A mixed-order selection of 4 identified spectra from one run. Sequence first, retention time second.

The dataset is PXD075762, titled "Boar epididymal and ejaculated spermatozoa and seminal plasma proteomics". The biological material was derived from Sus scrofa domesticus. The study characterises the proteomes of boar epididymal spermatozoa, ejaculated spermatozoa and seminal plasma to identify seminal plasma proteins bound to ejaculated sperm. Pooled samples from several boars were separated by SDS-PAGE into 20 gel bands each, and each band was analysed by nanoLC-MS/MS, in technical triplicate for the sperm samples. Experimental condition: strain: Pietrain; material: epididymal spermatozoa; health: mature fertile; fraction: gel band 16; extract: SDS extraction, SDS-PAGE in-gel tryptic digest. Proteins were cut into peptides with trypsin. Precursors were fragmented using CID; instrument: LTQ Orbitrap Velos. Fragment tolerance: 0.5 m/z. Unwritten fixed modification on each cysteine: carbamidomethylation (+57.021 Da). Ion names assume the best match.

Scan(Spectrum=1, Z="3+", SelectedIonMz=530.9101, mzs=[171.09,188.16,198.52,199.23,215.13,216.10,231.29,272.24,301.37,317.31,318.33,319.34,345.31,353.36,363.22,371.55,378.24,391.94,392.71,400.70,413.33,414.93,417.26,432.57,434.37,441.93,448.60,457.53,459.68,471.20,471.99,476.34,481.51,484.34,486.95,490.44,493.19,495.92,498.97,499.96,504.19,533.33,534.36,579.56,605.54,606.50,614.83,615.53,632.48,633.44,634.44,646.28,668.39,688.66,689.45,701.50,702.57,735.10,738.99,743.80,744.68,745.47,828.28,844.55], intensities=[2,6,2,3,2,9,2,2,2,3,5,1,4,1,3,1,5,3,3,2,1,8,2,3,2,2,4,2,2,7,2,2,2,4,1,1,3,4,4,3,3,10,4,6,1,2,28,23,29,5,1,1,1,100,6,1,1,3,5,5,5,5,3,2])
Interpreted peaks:
a2	188.16
b2	216.10
y2	272.24
b3	363.22
y7 2+	441.93
y4	533.33
y4 13C	534.36
y9 2+	579.56
y10 2+	614.83
y5	632.48
y5 13C	633.44
y11 2+	688.66
y12 2+	738.99
Hits:
#1 NTFACDHIVTCPR, 99%
Recorded at 33.2 min

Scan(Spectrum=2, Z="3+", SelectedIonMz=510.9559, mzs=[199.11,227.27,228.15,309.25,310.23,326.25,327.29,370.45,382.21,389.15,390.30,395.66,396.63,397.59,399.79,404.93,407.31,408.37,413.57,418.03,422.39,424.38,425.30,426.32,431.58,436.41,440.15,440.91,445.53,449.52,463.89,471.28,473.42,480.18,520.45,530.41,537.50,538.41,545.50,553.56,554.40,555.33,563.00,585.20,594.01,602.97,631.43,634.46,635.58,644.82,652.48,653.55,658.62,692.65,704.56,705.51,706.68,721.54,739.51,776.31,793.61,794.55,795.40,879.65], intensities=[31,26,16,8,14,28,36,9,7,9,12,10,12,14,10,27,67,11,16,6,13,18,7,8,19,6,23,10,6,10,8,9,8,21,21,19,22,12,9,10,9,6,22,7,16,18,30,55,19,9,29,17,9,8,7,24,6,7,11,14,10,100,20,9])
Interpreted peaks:
b3-H2O	309.25
y2	310.23
b3	327.29
b7 2+	370.45
y3-NH3	390.30
b8-H2O 2+	404.93
y3	407.31
y3 13C	408.37
b4	424.38
b4 13C	425.30
b9 2+	449.52
y4 or b5-NH3	520.45
b5	537.50
b11 2+	563.00
y5	634.46
y5 13C	635.58
b6 or y12 2+	652.48
y6	705.51
y6 13C	706.68
b7-H2O	721.54
b7	739.51
Hits:
#1 KVVPIDSSANLPYK, 99%
Recorded at 39.7 min

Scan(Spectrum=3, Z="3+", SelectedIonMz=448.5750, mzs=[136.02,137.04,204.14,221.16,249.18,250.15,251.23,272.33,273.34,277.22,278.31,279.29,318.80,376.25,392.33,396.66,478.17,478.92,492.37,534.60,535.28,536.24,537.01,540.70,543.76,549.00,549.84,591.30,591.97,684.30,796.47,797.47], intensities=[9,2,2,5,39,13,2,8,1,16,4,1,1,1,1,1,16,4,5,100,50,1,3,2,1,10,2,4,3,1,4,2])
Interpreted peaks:
immonium Y	136.02
a2	249.18
y2	272.33
b2	277.22
y7 2+	478.17
y8 2+	534.60
b4-H2O	535.28
b4-H2O 13C	536.24
b8 2+	537.01
y9 2+	591.30
Hits:
#1 YIIYAYREPR, 99%
Recorded at 38.3 min

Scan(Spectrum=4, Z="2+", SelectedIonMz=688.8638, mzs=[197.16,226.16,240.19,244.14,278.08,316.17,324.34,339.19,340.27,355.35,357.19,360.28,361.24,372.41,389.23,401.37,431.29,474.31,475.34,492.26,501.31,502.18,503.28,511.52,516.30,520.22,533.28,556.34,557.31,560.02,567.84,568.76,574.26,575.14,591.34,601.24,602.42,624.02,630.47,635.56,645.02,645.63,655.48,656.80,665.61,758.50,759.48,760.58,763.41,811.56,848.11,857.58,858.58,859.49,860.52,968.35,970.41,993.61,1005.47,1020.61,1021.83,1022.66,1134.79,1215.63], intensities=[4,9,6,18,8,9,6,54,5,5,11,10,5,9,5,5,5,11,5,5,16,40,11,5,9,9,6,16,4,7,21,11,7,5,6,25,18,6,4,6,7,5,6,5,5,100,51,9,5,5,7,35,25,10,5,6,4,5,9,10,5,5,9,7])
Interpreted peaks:
y2-H2O or b2-NH3	226.16
y2	244.14
b3-H2O	339.19
y3-NH3	355.35
b3	357.19
y3	372.41
a4	492.26
y4	501.31
b4-H2O or y8-H2O 2+	502.18
b4	520.22
a5	591.34
b5-H2O	601.24
y6	758.50
y6 13C	759.48
y7	857.58
y7 13C	858.58
b8	1005.47
y8	1020.61
y9	1134.79
Hits:
#1 ELNYVAWEKPK, 99%
Recorded at 41.7 min